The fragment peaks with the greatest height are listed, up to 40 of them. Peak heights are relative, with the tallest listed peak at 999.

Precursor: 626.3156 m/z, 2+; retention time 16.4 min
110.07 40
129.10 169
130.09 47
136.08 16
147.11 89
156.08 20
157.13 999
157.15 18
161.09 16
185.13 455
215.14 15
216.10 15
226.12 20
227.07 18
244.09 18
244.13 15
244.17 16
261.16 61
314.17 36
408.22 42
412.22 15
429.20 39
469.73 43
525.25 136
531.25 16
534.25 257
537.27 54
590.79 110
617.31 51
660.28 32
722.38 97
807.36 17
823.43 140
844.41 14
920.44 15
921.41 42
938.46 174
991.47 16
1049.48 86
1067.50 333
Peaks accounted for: y1-18 129.10; y1-17 130.09; y1 147.11; a2 157.13; b2 185.13; y2-17 244.13; y2 261.16; b3 314.17; y3 408.22; y7^2 412.22; b4 429.20; y8^2 469.73; y9-18^2 525.25; y9^2 534.25; y4 537.27; y10^2 590.79; prec-18^2 617.31; y6 722.38; y7 823.43; b8 844.41; y8-18 920.44; y8 938.46; b9 991.47; y9-18 1049.48; y9 1067.50
Suggested sequence: AIEDTGKEFNK (firm)
Molecular formula: C54H86N14O20; Precursor mass error: +1.9 ppm; Explained intensity: 92%; Backbone bonds with an ion: 9 of 10; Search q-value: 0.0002; Protein match: Apolipophorin (PSYICH_LOCUS3168, A0A9P0CET2); Protein positions: 2454-2464; Taxon: Psylliodes chrysocephalus

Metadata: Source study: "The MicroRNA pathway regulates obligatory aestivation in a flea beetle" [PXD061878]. Origin (species): Psylliodes chrysocephalus. Experimental condition: material: whole body, adult females (pool of 4). Enzyme: trypsin. Mass spectrometer: Q Exactive. Fragmentation method: HCD.